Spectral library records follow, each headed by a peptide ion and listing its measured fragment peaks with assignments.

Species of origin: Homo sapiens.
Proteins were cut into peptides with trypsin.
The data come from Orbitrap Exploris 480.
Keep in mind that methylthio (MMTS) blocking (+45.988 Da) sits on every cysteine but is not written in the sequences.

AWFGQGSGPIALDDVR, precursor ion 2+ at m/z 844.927
100.6268 : 441; 101.0702 : 737 (imm. Q); 106.9868 : 473; 120.0808 : 1697 (imm. F); 132.0809 : 821; 133.0590 : 1597; 133.8774 : 355; 136.0760 : 625; 159.0916 : 1058 (imm. W); 173.0553 : 938
175.1191 : 968 (y1); 187.1000 : 2103; 190.0816 : 629; 222.1242 : 834; 224.1862 : 602; 230.1294 : 1561 (a2); 256.1669 : 464; 258.1238 : 5249 (b2); 274.1874 : 4583 (y2); 283.1386 : 761
333.1543 : 735 (int FGQ); 389.2156 : 1019 (y3); 454.4510 : 547; 462.2158 : 1021 (b4); 504.2110 : 9976; 518.2224 : 779; 617.3276 : 1434 (y5); 688.3579 : 3152 (y6); 707.3646 : 1263 (y14-H2O(2+)); 812.4969 : 3413
898.5077 : 3633 (y8); 955.5214 : 5381 (y9); 1042.5442 : 3948 (y10); 1099.5731 : 10000 (y11); 1284.6571 : 6533 (y13); 1431.7197 : 2096 (y14)
Certainty: 0.99

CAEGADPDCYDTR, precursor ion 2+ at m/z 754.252
102.0546 : 726 (imm. E); 105.0104 : 277; 112.4100 : 238; 122.0087 : 533 (a1); 139.5581 : 244; 145.0422 : 638; 155.7350 : 237; 167.9237 : 234; 175.1178 : 504 (y1); 193.0459 : 1880 (a2)
201.0856 : 311 (int AE); 221.0408 : 2288 (b2); 255.1445 : 1717; 258.1087 : 316 (int AEG); 272.1715 : 470; 276.1671 : 2277 (y2); 369.1767 : 617; 703.2526 : 1644 (y5); 709.4005 : 1474; 735.4156 : 1040
915.3339 : 10000 (y7); 1030.3613 : 2491 (y8); 1158.4205 : 2256 (y10)
Certainty: 0.99

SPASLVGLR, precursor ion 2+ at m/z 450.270
101.0710 : 427; 115.8868 : 435; 120.0807 : 547; 123.1166 : 466; 129.1022 : 687; 136.0754 : 578; 149.5997 : 376; 157.0968 : 1407 (a2); 167.1701 : 403; 171.1130 : 2937
175.1189 : 801 (y1); 181.0968 : 1711; 185.0919 : 1382 (b2); 199.1076 : 2776; 216.5340 : 435; 251.0698 : 543; 256.1298 : 839 (b3); 294.1796 : 828; 312.1933 : 632; 331.1983 : 597
345.2275 : 981 (y3); 362.0131 : 482; 406.7525 : 1477 (y8(2+)); 444.2926 : 1442 (y4); 467.8379 : 1165; 490.2620 : 2311; 557.3766 : 1181 (y5); 589.3316 : 5781; 644.4100 : 3828 (y6); 702.4150 : 10000
715.4445 : 4072 (y7); 803.4621 : 9648; 813.4419 : 823
Certainty: 0.99